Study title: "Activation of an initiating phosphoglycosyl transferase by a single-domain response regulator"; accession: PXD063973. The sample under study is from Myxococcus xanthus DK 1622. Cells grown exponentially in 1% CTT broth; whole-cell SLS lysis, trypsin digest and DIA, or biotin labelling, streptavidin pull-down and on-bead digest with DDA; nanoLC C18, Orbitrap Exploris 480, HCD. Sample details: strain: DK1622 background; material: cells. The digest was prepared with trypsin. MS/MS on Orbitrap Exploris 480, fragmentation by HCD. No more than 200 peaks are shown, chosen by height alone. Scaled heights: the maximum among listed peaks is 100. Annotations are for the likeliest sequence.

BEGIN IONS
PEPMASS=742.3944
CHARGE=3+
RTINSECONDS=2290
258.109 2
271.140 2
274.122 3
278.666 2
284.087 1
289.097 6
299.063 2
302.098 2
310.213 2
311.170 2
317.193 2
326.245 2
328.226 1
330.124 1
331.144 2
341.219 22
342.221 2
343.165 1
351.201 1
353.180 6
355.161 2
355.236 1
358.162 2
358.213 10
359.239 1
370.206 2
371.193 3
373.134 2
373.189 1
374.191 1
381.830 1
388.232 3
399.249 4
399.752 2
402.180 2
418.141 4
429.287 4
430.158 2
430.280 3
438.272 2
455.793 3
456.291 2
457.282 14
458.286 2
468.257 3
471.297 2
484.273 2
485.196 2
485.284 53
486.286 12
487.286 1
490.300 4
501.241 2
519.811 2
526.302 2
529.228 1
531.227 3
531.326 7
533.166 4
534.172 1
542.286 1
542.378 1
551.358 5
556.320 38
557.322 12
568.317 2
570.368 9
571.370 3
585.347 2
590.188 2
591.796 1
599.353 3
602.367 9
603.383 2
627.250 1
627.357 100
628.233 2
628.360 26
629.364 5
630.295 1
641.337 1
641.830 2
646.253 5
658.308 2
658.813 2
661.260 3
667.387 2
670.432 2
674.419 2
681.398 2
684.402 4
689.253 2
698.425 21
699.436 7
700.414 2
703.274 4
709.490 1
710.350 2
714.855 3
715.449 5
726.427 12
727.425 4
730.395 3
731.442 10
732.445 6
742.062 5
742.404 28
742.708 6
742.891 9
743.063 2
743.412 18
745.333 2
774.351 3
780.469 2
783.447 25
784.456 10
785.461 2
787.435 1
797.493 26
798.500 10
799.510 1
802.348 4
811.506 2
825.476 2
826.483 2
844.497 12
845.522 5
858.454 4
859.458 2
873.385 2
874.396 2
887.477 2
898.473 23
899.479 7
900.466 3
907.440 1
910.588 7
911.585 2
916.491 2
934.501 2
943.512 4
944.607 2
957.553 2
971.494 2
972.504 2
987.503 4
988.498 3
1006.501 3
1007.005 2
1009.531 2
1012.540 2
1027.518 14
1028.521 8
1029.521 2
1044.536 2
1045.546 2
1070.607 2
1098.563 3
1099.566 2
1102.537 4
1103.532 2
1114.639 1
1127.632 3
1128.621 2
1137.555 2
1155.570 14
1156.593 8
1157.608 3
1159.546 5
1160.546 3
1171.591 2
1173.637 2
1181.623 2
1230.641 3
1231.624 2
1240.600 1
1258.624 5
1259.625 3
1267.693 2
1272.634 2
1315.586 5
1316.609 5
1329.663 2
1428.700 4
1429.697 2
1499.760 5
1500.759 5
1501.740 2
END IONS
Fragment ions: 317.193 (y3), 388.232 (y4), 485.284 (y5), 556.320 (y6), 278.666 (y6++), 627.357 (y7), 726.427 (y8), 783.447 (y9), 898.473 (y10), 1027.518 (y11), 1098.563 (y12), 1155.570 (y13), 658.308 (y14++), 1428.700 (y15), 714.855 (y15++), 341.219 (b3), 438.272 (b4), 551.358 (b5), 698.425 (b6), 797.493 (b7), 910.588 (b8), 1070.607 (b9), 1127.632 (b10), 1499.760 (b14), 468.257 (y5-NH3), 1137.555 (y13-H2O), 681.398 (b6-NH3), 780.469 (b7-NH3), 670.432 (a6), 258.109 (internal-GAE), 274.122 (internal-LC[+57.0215]), 284.087 (internal-EDG-H2O), 289.097 (internal-C[+57.0215]GA), 302.098 (internal-EDG), 310.213 (internal-VPL), 311.170 (internal-AAPA), 331.144 (internal-LC[+57.0215]G), 358.213 (internal-PLF), 373.134 (internal-GAED), 373.189 (internal-VLC[+57.0215]), 402.180 (internal-LC[+57.0215]GA), 418.141 (internal-C[+57.0215]GAE), 457.282 (internal-VPLF), 570.368 (internal-PLFVL), 730.395 (internal-PLFVLC[+57.0215]), 342.221 (b3 isotope), 458.286 (internal-VPLF isotope), 486.286 (y5 isotope), 487.286 (y5 2nd isotope), 557.322 (y6 isotope), 571.370 (internal-PLFVL isotope), 628.360 (y7 isotope), 629.364 (y7 2nd isotope), 658.813 (y14++ isotope), 727.425 (y8 isotope), 784.456 (y9 isotope), 785.461 (y9 2nd isotope), 798.500 (b7 isotope), 799.510 (b7 2nd isotope), 899.479 (y10 isotope), 911.585 (b8 isotope), 1028.521 (y11 isotope), 1029.521 (y11 2nd isotope), 1099.566 (y12 isotope), 1429.697 (y15 isotope), 1500.759 (b14 isotope)
Top hit: IQVPLFVLC[+57.0215]GAEDGVAAPAAAR
Certainty: confident, 99%
Formula: C99H161N27O29S; Calculated mass: 2224.1674 Da; Error: -2.7 ppm; Matched intensity: 61%; Protein: Lysophospholipase AgmH (agmH, Q1D3G9); Position in protein: 214-235; Measured neutral mass: 2224.161 Da